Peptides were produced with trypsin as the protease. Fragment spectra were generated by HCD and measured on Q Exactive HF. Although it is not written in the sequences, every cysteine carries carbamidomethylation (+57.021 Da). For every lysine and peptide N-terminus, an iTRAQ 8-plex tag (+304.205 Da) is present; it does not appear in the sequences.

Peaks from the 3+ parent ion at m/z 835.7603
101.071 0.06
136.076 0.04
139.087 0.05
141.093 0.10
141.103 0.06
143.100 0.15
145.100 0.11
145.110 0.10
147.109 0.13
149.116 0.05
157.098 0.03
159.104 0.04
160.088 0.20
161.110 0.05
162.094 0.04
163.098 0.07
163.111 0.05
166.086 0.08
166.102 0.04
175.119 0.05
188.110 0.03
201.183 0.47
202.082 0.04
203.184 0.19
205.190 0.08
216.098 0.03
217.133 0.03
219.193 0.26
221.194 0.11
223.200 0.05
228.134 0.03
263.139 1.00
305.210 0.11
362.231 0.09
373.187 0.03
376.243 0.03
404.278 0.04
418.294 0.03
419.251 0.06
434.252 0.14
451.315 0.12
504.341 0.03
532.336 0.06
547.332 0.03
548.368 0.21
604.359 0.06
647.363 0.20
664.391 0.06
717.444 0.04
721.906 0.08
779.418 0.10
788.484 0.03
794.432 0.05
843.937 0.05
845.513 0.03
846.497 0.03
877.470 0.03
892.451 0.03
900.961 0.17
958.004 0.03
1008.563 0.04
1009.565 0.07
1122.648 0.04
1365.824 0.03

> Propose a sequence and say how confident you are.
GGLDFTKDDENINSQPF (near certain)

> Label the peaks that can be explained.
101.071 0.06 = Q immonium
136.076 0.04 = ?
139.087 0.05 = ?
141.093 0.10 = ?
141.103 0.06 = ?
143.100 0.15 = ?
145.100 0.11 = ?
145.110 0.10 = ?
147.109 0.13 = ?
149.116 0.05 = ?
157.098 0.03 = ?
159.104 0.04 = ?
160.088 0.20 = ?
161.110 0.05 = ?
162.094 0.04 = ?
163.098 0.07 = ?
163.111 0.05 = ?
166.086 0.08 = y(1)
166.102 0.04 = ?
175.119 0.05 = ?
188.110 0.03 = ?
201.183 0.47 = ?
202.082 0.04 = ?
203.184 0.19 = ?
205.190 0.08 = ?
216.098 0.03 = ?
217.133 0.03 = ?
219.193 0.26 = ?
221.194 0.11 = ?
223.200 0.05 = ?
228.134 0.03 = ?
263.139 1.00 = y(2)
305.210 0.11 = cleaved tag
362.231 0.09 = b(1)
373.187 0.03 = y(3)-H2O
376.243 0.03 = ?
404.278 0.04 = ?
418.294 0.03 = ?
419.251 0.06 = b(2)
434.252 0.14 = ?
451.315 0.12 = ?
504.341 0.03 = a(3)
532.336 0.06 = b(3)
547.332 0.03 = ?
548.368 0.21 = ?
604.359 0.06 = ?
647.363 0.20 = b(4)
664.391 0.06 = b(7)++
717.444 0.04 = ?
721.906 0.08 = b(8)++
779.418 0.10 = b(9)++
788.484 0.03 = ?
794.432 0.05 = b(5)
843.937 0.05 = b(10)++
845.513 0.03 = ?
846.497 0.03 = ?
877.470 0.03 = b(6)-H2O
892.451 0.03 = b(11)-NH3++
900.961 0.17 = b(11)++
958.004 0.03 = ?
1008.563 0.04 = ?
1009.565 0.07 = ?
1122.648 0.04 = ?
1365.824 0.03 = ?

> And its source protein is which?
Ribulose bisphosphate carboxylase large chain (cbbL, B0JVL8), residues 191 to 207.